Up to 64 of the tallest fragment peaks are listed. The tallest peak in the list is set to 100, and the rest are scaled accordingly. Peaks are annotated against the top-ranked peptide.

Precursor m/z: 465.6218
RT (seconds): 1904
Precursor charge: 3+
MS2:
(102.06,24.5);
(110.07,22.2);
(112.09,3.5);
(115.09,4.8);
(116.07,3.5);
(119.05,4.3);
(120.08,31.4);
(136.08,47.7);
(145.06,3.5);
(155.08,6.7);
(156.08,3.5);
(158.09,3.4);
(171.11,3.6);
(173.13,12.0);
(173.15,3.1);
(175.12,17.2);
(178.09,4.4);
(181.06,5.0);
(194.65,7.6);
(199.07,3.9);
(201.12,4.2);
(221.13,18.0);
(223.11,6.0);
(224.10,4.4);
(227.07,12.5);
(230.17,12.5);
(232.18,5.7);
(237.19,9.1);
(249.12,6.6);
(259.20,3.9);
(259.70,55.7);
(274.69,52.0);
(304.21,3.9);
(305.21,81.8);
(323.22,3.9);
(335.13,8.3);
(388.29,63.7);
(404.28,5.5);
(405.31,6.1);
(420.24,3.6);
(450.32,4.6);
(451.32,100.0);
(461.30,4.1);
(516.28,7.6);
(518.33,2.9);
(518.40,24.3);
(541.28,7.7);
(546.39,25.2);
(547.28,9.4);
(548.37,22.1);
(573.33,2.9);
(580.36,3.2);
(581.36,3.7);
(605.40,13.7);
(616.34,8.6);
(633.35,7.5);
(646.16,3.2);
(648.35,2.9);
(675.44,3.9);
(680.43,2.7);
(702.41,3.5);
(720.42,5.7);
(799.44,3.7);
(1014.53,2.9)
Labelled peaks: E immonium = 102.06, y2(2+) = 274.69, cleaved tag = 305.21, a1 = 405.31, y1 = 451.32, a2 = 518.40, b2 = 546.39, y2 = 548.37, y3 = 605.40, b3 = 675.44, y4-18 = 702.41, y4 = 720.42
Leading candidate: K(+304.21)LEDGPK(+304.21)
Conf.: 0.70
Precursor neutral mass: 1393.844 Da

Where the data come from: Organism of origin: Homo sapiens. Experimental condition: strain: HEK293; material: cells; fraction: 8. Digestion enzyme: trypsin. The instrument was Q Exactive, and the fragmentation method was HCD.